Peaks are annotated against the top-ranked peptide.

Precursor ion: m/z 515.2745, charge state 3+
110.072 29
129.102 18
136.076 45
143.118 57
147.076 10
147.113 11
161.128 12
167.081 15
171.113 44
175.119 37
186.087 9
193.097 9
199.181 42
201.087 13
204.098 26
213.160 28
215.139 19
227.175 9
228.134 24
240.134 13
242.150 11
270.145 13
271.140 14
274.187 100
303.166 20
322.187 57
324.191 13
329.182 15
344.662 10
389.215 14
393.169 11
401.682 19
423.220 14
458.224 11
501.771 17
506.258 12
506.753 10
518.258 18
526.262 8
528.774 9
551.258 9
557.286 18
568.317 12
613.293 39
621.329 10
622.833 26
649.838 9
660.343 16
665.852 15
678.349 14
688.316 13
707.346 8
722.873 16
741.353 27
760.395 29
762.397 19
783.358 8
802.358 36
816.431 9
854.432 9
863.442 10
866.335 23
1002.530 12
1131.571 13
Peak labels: 175.119 (y1 +R), 274.187 (y2 +V), 389.215 (y3 +D), 518.258 (y4 +E), 760.395 (y5 +K[+114.0429]), 1002.530 (y6 +K[+114.0429]), 501.771 (y6 2+), 1131.571 (y7 +E), 622.833 (y8 2+ +I), 722.873 (y10 2+ +AE), 171.113 (b2 +VA), 557.286 (y7-H2O 2+), 678.349 (y9-H2O 2+), 143.118 (a2)
Top candidate: VAEIEK[+114.0429]K[+114.0429]EDVR (confidence 90%)
Chemical formula: C64H110N20O24; Precursor mass error: +1.0 ppm; Bond coverage: 10 of 10; Taxon: Phaffia rhodozyma; Order taken from the database: none

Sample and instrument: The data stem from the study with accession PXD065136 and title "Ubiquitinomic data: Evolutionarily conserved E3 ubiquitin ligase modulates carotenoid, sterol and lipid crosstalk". The sample derives from Phaffia rhodozyma. Sample details: strain: CBS 6938; genotype: wild type; material: cells; time: 12 h culture; extract: K-ε-GG ubiquitin remnant peptide enrichment. enzyme=trypsin. These are HCD spectra acquired on Q Exactive HF-X.